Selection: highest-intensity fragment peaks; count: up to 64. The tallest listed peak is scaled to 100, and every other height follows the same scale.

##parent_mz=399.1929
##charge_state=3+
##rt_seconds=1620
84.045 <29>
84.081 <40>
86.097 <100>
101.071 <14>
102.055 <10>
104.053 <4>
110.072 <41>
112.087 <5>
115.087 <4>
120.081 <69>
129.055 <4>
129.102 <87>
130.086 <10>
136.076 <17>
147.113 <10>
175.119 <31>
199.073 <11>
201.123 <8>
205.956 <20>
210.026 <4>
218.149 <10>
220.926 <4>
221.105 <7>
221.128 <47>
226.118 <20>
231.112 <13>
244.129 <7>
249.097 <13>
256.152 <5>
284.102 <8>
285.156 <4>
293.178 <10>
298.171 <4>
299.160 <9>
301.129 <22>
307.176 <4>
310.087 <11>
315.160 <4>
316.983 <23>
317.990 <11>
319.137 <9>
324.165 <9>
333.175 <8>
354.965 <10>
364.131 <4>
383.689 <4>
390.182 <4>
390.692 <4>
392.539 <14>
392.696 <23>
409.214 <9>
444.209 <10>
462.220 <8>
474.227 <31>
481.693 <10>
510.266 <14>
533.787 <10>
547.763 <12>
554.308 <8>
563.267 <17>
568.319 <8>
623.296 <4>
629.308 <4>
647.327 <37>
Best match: TFYHHTSFR
Estimated confidence: very high
Modifications: none
Molecular formula: C56H74N16O14
Matched intensity: 36%
Bond coverage: 7 of 8
Measured neutral mass: 1194.557 Da
Fragment ions: immonium F (120.081), a2 (221.128), immonium H (110.072), y5 (647.327), y1 (175.119), y7 2+ (474.227), y6 2+ (392.696), immonium Y (136.076), y4 (510.266), b2-H2O (231.112), y8 2+ (547.763), y3 (409.214), y5 2+ (324.165), immonium R-NH3 (112.087), y5-H2O 2+ (315.160), y6-H2O 2+ (383.689), y5-H2O (629.308)

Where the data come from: Sample origin: Homo sapiens. The study asks how the E3 ubiquitin ligase SMURF2 binds, ubiquitinates and regulates the transcriptional corepressor KAP1. FLAG-KAP1 was co-expressed in HEK293T cells with wild-type SMURF2, catalytically inactive SMURF2 (CG) or an empty MYC vector. FLAG-KAP1 complexes were immunoprecipitated and analysed by mass spectrometry to define the KAP1 interactome and its ubiquitination. Recorded for this sample: strain: HEK293T; material: cells; genotype: FLAG-KAP1 overexpression. The digest was prepared with trypsin. Mass spectrometer: Q Exactive. Fragmentation method: HCD.